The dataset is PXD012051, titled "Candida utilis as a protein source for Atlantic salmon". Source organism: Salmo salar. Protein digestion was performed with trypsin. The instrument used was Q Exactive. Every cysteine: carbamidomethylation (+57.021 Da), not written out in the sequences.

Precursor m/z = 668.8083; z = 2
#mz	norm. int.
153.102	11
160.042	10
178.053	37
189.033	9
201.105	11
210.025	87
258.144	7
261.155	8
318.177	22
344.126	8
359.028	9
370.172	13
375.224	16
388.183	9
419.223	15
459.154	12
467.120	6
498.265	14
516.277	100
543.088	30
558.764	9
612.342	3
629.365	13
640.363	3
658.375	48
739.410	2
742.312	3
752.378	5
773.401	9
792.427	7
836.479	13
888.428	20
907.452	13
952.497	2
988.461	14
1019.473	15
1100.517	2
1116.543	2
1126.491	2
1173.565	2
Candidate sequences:
#1 YGPMDDPSVVEK (prob. 99%)
Mods: none
Chemical formula: C58H89N13O21S
Calculated mass: 1335.6017 Da
Explained intensity: 24%
Cleavages seen: 6 of 11
Residues the ladder does not order: Y1-G2, P7-V9, V10-K12
Peak assignments: 258.144 y2-H2O | 344.126 PMD internal | 375.224 y3 | 459.154 PMDD internal | 558.764 y10++ | 640.363 y6-H2O | 658.375 y6 | 773.401 y7 | 888.428 y8 | 1019.473 y9